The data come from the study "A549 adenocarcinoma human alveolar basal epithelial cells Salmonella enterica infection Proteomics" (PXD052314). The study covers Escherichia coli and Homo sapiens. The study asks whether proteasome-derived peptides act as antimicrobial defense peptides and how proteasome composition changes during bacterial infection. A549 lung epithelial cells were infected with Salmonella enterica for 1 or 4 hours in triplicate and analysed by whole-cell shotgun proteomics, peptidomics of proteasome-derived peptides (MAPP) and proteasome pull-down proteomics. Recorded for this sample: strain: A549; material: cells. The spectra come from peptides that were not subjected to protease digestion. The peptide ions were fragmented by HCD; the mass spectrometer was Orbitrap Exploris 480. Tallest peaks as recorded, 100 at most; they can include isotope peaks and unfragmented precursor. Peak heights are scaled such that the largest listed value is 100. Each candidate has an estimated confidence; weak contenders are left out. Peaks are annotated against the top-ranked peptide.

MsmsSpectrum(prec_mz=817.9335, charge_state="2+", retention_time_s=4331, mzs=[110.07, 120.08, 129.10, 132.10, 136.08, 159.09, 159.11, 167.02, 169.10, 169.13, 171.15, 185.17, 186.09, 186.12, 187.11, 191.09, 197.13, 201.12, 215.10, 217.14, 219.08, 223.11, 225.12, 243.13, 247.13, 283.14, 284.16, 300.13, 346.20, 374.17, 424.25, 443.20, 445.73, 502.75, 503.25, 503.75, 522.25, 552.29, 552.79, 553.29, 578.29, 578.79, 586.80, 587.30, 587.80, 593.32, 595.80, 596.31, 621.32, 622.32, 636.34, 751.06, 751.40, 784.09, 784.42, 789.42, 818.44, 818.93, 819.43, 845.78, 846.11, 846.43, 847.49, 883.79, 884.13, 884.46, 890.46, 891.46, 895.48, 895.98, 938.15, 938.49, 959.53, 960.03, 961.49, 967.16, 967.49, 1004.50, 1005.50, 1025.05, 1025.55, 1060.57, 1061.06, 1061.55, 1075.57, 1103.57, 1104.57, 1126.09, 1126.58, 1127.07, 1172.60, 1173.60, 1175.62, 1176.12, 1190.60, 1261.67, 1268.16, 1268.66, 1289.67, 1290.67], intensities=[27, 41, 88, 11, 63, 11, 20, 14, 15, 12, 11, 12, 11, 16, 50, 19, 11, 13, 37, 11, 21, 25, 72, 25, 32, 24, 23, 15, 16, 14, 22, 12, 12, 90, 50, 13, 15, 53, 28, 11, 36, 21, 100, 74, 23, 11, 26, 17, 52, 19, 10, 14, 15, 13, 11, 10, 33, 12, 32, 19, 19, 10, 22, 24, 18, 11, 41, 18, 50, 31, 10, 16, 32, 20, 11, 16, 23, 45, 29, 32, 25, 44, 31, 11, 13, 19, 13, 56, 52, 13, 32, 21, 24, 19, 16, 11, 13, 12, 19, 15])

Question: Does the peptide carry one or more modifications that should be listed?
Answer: Yes, oxidation on M1.

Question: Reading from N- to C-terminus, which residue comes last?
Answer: The residue is leucine or isoleucine (L/I).

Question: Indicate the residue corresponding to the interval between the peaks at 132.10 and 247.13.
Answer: Peak-to-peak difference 115.03; matches aspartate (D), residue mass 115.03.

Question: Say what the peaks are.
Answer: y1 132.10, y2 247.13, y3 346.20, b2 219.08, b4 522.25, b5 621.32, b8 890.46, b8(2+) 445.73, b9 1004.50, b9(2+) 502.75, b10 1103.57, b10(2+) 552.29, b11 1190.60, b11(2+) 595.80, b12 1289.67, b11-H2O 1172.60, b11-H2O(2+) 586.80, b12-H2O(2+) 636.34, a2 191.09, a5 593.32, a10 1075.57, a12 1261.67, immonium F 120.08, b9(2+) 13C 503.25, b9(2+) 13C2 503.75, b10(2+) 13C 552.79, b10(2+) 13C2 553.29, b11-H2O(2+) 13C 587.30, b11-H2O(2+) 13C2 587.80, b11(2+) 13C 596.31, b5 13C 622.32, b8 13C 891.46, b9 13C 1005.50, b10 13C 1104.57, b11-H2O 13C 1173.60, b12 13C 1290.67

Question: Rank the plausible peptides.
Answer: M(+15.99)AFRVPTANVSVVDL [confident]